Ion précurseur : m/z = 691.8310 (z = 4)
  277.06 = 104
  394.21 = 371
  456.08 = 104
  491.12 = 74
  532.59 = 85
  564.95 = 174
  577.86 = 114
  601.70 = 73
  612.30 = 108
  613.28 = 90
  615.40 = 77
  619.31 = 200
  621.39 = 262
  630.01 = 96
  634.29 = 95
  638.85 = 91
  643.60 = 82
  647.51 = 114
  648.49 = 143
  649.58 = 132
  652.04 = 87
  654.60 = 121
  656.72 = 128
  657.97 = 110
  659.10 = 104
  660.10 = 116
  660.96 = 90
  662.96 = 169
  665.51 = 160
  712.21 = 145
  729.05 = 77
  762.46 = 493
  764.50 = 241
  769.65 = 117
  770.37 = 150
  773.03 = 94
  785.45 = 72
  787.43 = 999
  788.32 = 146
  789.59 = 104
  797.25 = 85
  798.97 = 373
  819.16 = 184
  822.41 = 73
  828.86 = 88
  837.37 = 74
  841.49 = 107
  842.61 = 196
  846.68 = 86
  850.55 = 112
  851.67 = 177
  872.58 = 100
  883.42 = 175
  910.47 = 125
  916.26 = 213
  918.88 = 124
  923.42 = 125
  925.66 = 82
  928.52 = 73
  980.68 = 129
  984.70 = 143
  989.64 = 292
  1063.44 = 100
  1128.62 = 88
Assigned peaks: 619.31 y5, 787.43 y7 +PA, 394.21 y7^2, 1063.44 y9 +FE, 712.21 y12^2 +NAC(pam), 762.46 y13^2 +T, 819.16 y14^2 +I, 883.42 y15^2 +E, 918.88 y16^2 +A, 928.52 b8, 1128.62 b10 +AE, 564.95 b10^2, 621.39 b11^2 +I, 729.05 b13^2 +TN, 764.50 b14^2 +A, 851.67 b15^2 +C(pam), 989.64 b17^2 +FE, 770.37 y7-NH3, 916.26 y8 or b16-H2O^2, 788.32 y7 iso1
Best candidate: AYHEQLSVAEITNAC(pam)FEPANQMVK
Confidence in the match: uncertain
Observed mass: 2763.295 Da

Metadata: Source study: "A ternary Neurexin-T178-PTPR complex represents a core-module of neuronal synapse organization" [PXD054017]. The study covers Mus musculus and Rattus norvegicus. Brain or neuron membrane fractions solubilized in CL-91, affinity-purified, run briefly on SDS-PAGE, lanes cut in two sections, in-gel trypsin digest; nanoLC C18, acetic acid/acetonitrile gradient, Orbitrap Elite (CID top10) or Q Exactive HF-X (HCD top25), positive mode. Sample details: material: brain membrane fraction; treatment: affinity purification with anti-NRX1-3; method: Orbitrap Elite, CID top10. The peptides come from proteins digested with trypsin. Fragment tolerance: 0.5 m/z.